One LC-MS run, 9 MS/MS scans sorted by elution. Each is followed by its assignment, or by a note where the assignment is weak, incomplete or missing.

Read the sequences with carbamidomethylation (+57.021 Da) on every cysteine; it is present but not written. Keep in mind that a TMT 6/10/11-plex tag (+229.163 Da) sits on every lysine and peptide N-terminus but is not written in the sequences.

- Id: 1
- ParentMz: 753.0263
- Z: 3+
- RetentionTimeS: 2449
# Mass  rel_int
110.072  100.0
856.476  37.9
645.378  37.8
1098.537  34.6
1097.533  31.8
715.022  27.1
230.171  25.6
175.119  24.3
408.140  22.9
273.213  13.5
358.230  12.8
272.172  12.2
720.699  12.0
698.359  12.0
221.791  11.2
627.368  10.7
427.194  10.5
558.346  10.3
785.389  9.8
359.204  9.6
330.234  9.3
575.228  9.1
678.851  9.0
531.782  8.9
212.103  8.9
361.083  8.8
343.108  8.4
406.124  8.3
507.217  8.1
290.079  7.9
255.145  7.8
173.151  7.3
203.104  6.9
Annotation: 175.119 = y1 +R, 272.172 = y2 +P, 359.204 = y3 +S, 698.359 = y6 +PNQ, 785.389 = y7 +S, 1097.533 = y10 +PSQ, 358.230 = b1 +Q, 558.346 = b3 +LS, 645.378 = b4 +S, 856.476 = b6 +PN, 255.145 = y2-NH3, 627.368 = b4-H2O, 531.782 = b8-H3PO4^2, 330.234 = a1, 212.103 = internal PN, 427.194 = internal QSPN, 110.072 = H immonium, 230.171 = tag ion, 1098.537 = y10 isotope
Best hit: QLSSPNHS[Phospho]PSQSPNQSPR
Chance of being right: 99%
Mods: phosphorylation on S8
Precursor mass error: +3.7 ppm
Organism: Mus musculus

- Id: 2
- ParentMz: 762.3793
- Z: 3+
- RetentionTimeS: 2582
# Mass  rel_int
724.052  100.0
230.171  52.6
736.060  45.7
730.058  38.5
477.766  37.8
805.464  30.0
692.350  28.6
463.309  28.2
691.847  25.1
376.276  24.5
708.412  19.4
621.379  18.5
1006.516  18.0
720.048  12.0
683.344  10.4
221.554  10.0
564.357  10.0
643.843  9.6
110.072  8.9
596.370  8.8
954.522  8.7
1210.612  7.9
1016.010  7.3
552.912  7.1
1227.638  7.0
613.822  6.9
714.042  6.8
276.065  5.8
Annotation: 376.276 = y1 +K, 463.309 = y2 +S, 564.357 = y3 +T, 621.379 = y4 +G, 708.412 = y5 +S, 805.464 = y6 +P, 954.522 = b6, 477.766 = b6^2, 613.822 = b10^2, 596.370 = b3-NH3, 691.847 = b12-H3PO4^2, 230.171 = tag ion, 692.350 = b12-H3PO4^2 isotope
Best hit: VQRPEDASGGSS[Phospho]PSGTSK
Chance of being right: 70%
Not ruled out: VQRPEDASGGS[Phospho]SPSGTSK, probability 15%; something unlisted, probability 15%
Organism: Mus musculus

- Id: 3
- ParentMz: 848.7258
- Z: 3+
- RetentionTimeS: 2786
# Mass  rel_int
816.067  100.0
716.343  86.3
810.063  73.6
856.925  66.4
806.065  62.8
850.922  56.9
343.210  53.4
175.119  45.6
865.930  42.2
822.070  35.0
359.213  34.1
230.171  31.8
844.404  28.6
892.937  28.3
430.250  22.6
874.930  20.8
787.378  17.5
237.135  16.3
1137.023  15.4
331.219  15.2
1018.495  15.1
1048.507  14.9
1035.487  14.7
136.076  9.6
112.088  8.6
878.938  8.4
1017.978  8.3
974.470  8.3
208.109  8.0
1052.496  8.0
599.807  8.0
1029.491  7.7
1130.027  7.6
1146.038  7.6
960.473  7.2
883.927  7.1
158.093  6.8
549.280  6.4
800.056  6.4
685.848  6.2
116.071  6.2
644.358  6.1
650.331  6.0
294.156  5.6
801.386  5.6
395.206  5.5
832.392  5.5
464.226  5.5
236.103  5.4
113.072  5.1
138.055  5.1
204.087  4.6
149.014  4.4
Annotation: 175.119 = y1 +R, 343.210 = y3 +PA, 359.213 = b1 +E, 430.250 = b2 +A, 716.343 = b6, 787.378 = b7 +A, 844.404 = b8 +G, 549.280 = b10^2 +PR, 892.937 = b17^2, 974.470 = b18^2 +Y, 1017.978 = b19^2 +S, 158.093 = y1-NH3, 1048.507 = y10-H3PO4, 865.930 = y17-H3PO4^2, 883.927 = b17-H2O^2, 1052.496 = b20-H3PO4^2, 331.219 = a1, 816.067 = prec-H3PO4^3, 112.088 = R-NH3 immonium, 136.076 = Y immonium, 230.171 = tag ion
Best hit: EAGGGDAGPRETAPTSTYSS[Phospho]PAR
Chance of being right: 95%
Mods: phosphorylation on S20
Precursor mass error: +2.5 ppm
Organism: Mus musculus

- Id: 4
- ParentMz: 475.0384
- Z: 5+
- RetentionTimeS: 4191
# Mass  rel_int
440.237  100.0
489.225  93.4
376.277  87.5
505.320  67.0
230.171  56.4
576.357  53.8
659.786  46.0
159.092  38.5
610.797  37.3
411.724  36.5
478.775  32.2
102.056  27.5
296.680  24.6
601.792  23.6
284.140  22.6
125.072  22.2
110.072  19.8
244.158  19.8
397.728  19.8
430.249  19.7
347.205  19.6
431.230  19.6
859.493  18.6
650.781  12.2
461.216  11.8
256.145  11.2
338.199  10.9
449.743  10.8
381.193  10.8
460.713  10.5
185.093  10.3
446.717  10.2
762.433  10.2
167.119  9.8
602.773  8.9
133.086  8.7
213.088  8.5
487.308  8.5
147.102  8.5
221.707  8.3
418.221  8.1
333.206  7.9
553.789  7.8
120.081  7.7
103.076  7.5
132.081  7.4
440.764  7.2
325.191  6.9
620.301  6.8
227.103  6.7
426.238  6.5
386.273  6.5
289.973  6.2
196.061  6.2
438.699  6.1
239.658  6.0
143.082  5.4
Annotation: 376.277 = y1 +K, 505.320 = y2 +E, 576.357 = y3 +A, 762.433 = y4 +W, 859.493 = y5 +P, 430.249 = y5^2, 478.775 = y6^2 +P, 386.273 = b1 +R, 460.713 = b5^2, 489.225 = b6^2 +G, 659.786 = b9^2 +PED, 487.308 = y2-H2O, 244.158 = y2-H2O^2, 296.680 = b3-H3PO4^2, 347.205 = b4-H3PO4^2, 411.724 = b5-H3PO4^2, 440.237 = b6-H3PO4^2, 610.797 = b9-H3PO4^2, 650.781 = b9-H2O^2, 185.093 = internal DP-CO, 213.088 = internal DP, 227.103 = internal PE, 256.145 = internal PW-CO, 284.140 = internal PW, 381.193 = internal PPW, 102.056 = E immonium, 110.072 = H immonium, 159.092 = W immonium, 230.171 = tag ion, 461.216 = b5^2 isotope
Best hit: RHS[Phospho]TEGPEDPPPWAEK
Chance of being right: 95%
Not ruled out: RHST[Phospho]EGPEDPPPWAEK, probability 5%
Mods: phosphorylation on S3
Precursor mass error: +6.1 ppm
Organism: Mus musculus

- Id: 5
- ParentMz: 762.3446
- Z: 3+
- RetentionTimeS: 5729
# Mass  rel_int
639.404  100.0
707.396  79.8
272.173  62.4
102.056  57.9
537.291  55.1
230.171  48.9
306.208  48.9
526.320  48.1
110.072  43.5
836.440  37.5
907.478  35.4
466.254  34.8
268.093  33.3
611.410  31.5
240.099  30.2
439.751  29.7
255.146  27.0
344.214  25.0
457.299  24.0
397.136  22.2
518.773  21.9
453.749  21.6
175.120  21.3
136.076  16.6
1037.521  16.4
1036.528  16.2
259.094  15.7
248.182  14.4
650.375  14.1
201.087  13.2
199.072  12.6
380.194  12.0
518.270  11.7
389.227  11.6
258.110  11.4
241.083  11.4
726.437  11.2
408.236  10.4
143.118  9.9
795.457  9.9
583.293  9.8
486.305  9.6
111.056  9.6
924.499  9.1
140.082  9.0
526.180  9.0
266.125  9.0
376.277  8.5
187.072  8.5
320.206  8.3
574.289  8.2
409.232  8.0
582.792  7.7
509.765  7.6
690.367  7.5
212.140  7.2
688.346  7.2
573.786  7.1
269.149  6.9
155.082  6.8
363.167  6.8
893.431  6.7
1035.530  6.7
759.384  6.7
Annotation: 175.120 = y1 +R, 272.173 = y2 +P, 409.232 = y3 +H, 466.254 = y4 +G, 537.291 = y5 +A, 269.149 = y5^2, 650.375 = y6 +L, 707.396 = y7 +G, 836.440 = y8 +E, 907.478 = y9 +A, 1036.528 = y10 +E, 344.214 = b1 +N, 457.299 = b2 +I, 255.146 = y2-NH3, 690.367 = y7-NH3, 526.320 = b3-H3PO4, 639.404 = b4-H3PO4, 726.437 = b5-H3PO4, 893.431 = b6-H3PO4, 187.072 = internal EG, 201.087 = internal EA, 240.099 = internal AEG-H2O, 241.083 = internal EE-H2O, 258.110 = internal AEG, 259.094 = internal EE, 266.125 = internal AGH, 102.056 = E immonium, 110.072 = H immonium, 230.171 = tag ion
Best hit: NIS[Phospho]LSS[Phospho]EEEAEGLAGHPR
Chance of being right: 90%
Not ruled out: NIS[Phospho]LS[Phospho]SEEEAEGLAGHPR, probability 5%
Mods: phosphorylation on S3 and phosphorylation on S6
Precursor mass error: +6.2 ppm
Organism: Mus musculus

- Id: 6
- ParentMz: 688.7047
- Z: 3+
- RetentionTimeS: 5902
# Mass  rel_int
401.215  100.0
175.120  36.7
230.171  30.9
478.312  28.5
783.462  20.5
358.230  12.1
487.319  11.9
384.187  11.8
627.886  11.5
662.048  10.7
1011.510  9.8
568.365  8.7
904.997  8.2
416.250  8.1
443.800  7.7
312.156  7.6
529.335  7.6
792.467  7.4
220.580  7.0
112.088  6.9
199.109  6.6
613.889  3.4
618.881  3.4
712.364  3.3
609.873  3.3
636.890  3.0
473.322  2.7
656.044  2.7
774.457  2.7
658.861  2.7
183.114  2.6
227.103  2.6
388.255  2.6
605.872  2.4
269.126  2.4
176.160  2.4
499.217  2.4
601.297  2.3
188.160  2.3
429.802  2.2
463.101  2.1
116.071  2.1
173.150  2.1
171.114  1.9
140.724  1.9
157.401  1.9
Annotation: 175.120 = y1 +R, 401.215 = y3 +PE, 712.364 = y6 +PVD, 1011.510 = y9 +PTT, 416.250 = b1 +W, 529.335 = b2 +L, 443.800 = b3^2 +K, 384.187 = y3-NH3, 499.217 = y4-NH3, 478.312 = b4-H3PO4^2, 627.886 = b7-H3PO4^2, 783.462 = b10-H3PO4^2, 388.255 = a1, 656.044 = prec-H3PO4^3, 171.114 = internal PT-CO, 199.109 = internal PT, 227.103 = internal PE, 312.156 = internal PVD, 112.088 = R-NH3 immonium, 230.171 = tag ion
Best hit: WLKS[Phospho]PTTPVDPER
Chance of being right: 95%
Mods: phosphorylation on S4
Precursor mass error: +3.1 ppm
Organism: Mus musculus

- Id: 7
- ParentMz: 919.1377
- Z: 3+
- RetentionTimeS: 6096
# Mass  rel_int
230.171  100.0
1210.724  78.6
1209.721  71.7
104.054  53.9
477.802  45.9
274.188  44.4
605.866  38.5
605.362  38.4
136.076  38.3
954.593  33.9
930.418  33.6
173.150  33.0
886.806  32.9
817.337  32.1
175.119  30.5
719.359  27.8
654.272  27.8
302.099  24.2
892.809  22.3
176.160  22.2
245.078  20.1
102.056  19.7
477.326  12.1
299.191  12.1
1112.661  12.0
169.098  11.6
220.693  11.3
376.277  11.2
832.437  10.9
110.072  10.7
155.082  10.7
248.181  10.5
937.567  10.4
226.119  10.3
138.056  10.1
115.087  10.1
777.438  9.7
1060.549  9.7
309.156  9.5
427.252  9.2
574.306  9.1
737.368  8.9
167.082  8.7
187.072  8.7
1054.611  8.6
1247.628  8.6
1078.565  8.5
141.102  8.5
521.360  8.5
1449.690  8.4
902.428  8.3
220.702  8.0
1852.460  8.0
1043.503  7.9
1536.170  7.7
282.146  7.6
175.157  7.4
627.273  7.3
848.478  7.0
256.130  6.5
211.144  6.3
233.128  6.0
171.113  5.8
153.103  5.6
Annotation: 175.119 = y1 +R, 274.188 = y2 +V, 954.593 = y6, 477.802 = y6^2, 1112.661 = y8 +GT, 1209.721 = y9 +P, 605.362 = y9^2, 654.272 = b3 +S[Phospho]QE, 817.337 = b4 +Y, 930.418 = b5 +L, 1043.503 = b6 +L, 937.567 = y6-NH3, 427.252 = b2-H3PO4, 719.359 = b4-H3PO4, 832.437 = b5-H3PO4, 1060.549 = b7-H3PO4, 902.428 = a5, 141.102 = internal AP-CO, 155.082 = internal PG, 169.098 = internal AP, 187.072 = internal EG, 226.119 = internal APG, 245.078 = internal DE, 256.130 = internal PGT, 302.099 = internal DEG, 102.056 = E immonium, 104.054 = M immonium, 136.076 = Y immonium, 230.171 = tag ion, 605.866 = y9^2 isotope, 1210.724 = y9 isotope
Best hit: S[Phospho]QEYLLDEGMAPGTPPKEVR
Chance of being right: 99%
Mods: phosphorylation on S1
Precursor mass error: +7.5 ppm
Organism: Mus musculus

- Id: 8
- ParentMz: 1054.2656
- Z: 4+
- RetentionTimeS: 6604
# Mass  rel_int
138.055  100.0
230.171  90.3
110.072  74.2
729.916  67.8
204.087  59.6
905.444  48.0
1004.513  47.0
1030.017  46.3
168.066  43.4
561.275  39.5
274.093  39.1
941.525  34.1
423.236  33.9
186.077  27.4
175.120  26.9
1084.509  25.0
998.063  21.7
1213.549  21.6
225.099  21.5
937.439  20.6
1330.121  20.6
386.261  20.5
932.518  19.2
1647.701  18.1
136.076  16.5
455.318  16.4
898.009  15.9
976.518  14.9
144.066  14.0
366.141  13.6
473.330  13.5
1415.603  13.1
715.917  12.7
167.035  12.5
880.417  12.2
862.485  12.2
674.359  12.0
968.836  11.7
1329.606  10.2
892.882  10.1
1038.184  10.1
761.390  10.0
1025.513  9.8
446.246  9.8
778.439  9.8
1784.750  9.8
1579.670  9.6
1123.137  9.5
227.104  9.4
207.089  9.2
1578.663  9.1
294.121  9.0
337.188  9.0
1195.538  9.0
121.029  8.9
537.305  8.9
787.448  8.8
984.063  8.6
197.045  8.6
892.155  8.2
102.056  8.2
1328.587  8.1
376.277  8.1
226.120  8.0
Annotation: 175.120 = y1 +R, 423.236 = y3 +FT, 880.417 = y8, 937.439 = y9 +G, 1084.509 = y10 +F, 1213.549 = y11 +E, 1328.587 = y12 +D, 1415.603 = y13 +S, 1578.663 = y14 +Y, 446.246 = b2 +SE, 561.275 = b3 +D, 674.359 = b4 +L, 761.390 = b5 +S, 905.444 = b7 +SG, 1004.513 = b8 +V, 729.916 = b10^2 +PK, 778.439 = b11^2 +P, 862.485 = b13^2 +PA, 898.009 = b14^2 +A, 941.525 = b15^2 +S, 998.063 = b16^2 +I, 1123.137 = b18^2 +LH, 1195.538 = y11-H2O, 1647.701 = y15-H3PO4, 1784.750 = y16-H3PO4, 892.882 = y16-H3PO4^2, 1329.606 = y25-H3PO4^2, 932.518 = b15-H2O^2, 976.518 = a8, 207.089 = internal HS-H2O, 225.099 = internal HS, 337.188 = internal PPAA, 455.318 = internal PK, 537.305 = internal PPAASI, 102.056 = E immonium, 110.072 = H immonium, 136.076 = Y immonium, 230.171 = tag ion, 1579.670 = y14 isotope
Best hit: SEDLSSGVPKPPAASILHSHS[Phospho]YSDEFGPSGTDFTR
Chance of being right: 95%
Mods: phosphorylation on S21
Precursor mass error: +6.8 ppm
Organism: Mus musculus

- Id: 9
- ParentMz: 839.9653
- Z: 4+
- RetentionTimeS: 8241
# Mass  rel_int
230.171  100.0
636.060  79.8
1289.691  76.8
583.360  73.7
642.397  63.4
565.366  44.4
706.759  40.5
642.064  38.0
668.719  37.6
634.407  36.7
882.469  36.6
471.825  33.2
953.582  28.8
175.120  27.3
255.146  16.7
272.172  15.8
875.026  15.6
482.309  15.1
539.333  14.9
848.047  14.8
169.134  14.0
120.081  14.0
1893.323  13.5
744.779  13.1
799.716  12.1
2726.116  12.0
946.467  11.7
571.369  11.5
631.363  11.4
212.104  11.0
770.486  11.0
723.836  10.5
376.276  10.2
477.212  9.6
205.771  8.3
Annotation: 175.120 = y1 +R, 272.172 = y2 +P, 482.309 = y4 +PI, 583.360 = y5 +T, 946.467 = y8 +M[Oxidation]TD, 471.825 = b4^2, 634.407 = b7^2 +PID, 668.719 = b11^3, 255.146 = y2-NH3, 882.469 = y8-CH4SO, 1289.691 = y12-CH4SO, 953.582 = b11-H3PO4^2, 230.171 = tag ion
Best hit: LELKPIDKS[Phospho]PDPNPVM[Oxidation]TDTPIPR
Chance of being right: 85%
Not ruled out: something unlisted, probability 15%
Mods: phosphorylation on S9 and oxidation on M16
Precursor mass error: +7.4 ppm
Organism: Mus musculus

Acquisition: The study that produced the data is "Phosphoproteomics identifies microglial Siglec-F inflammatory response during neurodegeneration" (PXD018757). Sample source (organism): Mus musculus. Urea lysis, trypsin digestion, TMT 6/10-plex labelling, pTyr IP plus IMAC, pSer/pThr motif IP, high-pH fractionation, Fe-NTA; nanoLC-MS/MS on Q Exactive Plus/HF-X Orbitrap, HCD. The sample: method: TMT labelled, phosphopeptide enrichment, LC-MS/MS. Digestion was done with trypsin. The data were collected using HCD fragmentation.